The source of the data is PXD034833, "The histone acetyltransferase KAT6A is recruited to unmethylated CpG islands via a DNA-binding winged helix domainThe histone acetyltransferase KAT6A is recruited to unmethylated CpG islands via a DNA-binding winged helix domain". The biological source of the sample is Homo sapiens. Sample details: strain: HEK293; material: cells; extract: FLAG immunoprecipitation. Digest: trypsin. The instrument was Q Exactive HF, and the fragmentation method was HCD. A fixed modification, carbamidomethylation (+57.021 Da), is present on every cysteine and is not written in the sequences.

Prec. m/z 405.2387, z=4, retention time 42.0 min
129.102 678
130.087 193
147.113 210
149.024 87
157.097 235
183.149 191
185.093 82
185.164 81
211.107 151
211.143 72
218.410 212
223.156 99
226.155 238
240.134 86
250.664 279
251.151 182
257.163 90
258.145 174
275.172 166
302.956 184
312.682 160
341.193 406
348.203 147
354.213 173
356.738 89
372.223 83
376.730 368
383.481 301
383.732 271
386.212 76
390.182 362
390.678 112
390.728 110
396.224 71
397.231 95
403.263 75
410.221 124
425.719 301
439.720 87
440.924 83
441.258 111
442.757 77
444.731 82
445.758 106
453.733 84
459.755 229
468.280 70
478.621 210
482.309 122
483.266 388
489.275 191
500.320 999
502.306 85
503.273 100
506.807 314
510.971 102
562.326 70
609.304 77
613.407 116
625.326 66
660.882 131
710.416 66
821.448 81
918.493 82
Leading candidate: SPLHIKDDVLPKQK, confident, 99%
Formula: C73H124N20O21; Precursor error: +0.4 ppm; Matched intensity: 48%; Neutral mass: 1616.926 Da; Order taken from the database: H4-D7
Annotated peaks: {"129.102": "y1-H2O", "130.087": "y1-NH3", "147.113": "y1", "157.097": "a2", "185.093": "b2", "250.664": "y4 2+", "257.163": "y2-H2O", "258.145": "y2-NH3", "275.172": "y2", "348.203": "PLH internal", "354.213": "PKQ internal", "356.738": "y6 2+", "383.481": "y13 4+", "383.732": "y13 4+ isotope", "396.224": "b7 2+", "403.263": "y3", "440.924": "y11 3+", "441.258": "y11 3+ isotope", "444.731": "b8-H2O 2+", "453.733": "b8 2+", "478.621": "y12 3+", "482.309": "y4-H2O", "500.320": "y4", "503.273": "b9 2+", "510.971": "y13 3+", "613.407": "y5", "660.882": "y11 2+"}